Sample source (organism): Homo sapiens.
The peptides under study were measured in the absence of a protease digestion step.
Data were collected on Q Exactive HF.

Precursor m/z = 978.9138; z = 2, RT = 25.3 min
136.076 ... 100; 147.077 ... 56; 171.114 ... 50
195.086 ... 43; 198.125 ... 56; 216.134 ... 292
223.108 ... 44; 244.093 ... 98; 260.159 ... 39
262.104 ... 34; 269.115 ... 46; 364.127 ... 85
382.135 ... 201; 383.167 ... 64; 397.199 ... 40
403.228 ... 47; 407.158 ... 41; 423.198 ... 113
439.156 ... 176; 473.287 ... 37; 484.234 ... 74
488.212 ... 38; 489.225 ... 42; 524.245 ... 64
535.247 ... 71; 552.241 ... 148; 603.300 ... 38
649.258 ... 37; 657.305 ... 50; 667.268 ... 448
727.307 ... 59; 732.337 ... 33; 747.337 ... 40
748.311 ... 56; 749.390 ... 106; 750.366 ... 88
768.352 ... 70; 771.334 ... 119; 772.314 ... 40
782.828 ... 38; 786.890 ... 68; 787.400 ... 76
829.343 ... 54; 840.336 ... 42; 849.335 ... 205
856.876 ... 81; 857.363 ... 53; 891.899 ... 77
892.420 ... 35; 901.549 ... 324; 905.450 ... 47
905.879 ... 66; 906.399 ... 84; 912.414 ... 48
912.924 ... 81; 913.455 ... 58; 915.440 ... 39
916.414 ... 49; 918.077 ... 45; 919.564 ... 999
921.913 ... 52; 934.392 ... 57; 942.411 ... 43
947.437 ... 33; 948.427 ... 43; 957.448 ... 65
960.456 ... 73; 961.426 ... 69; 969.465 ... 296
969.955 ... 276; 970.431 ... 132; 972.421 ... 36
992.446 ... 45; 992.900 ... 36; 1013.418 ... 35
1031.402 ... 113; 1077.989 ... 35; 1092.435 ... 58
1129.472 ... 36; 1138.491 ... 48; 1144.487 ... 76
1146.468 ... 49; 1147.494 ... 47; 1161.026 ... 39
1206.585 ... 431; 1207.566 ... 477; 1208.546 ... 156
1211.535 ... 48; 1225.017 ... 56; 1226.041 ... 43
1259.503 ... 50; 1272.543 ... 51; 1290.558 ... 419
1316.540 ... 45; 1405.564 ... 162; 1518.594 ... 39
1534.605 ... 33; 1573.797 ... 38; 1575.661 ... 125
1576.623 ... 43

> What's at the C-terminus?
Glutamine (Q).

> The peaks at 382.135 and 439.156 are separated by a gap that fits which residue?
The residue mass of glycine (G) is 57.021, which matches the gap of 57.021.

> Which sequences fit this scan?
DEHGIDPTGTYHGDSDLQ
Chance of being right: 99%
Competing matches: none

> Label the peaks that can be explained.
136.076 → immonium Y
147.077 → y1
260.159 → y2
364.127 → b3-H2O
382.135 → b3
423.198 → internal HGID
439.156 → b4
524.245 → a5
552.241 → b5
649.258 → b6-H2O
657.305 → internal PTGTYH
667.268 → b6
748.311 → b14²⁺
771.334 → y7
782.828 → b15-H2O²⁺
840.336 → b16-H2O²⁺
849.335 → b16²⁺
856.876 → y16²⁺
905.879 → b17²⁺
934.392 → y8
1272.543 → y12-H2O
1290.558 → y12
1405.564 → y13

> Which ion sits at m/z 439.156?
The annotation at m/z 439.156 is b4, which stands for the first 4 residues (DEHG), charge 1+.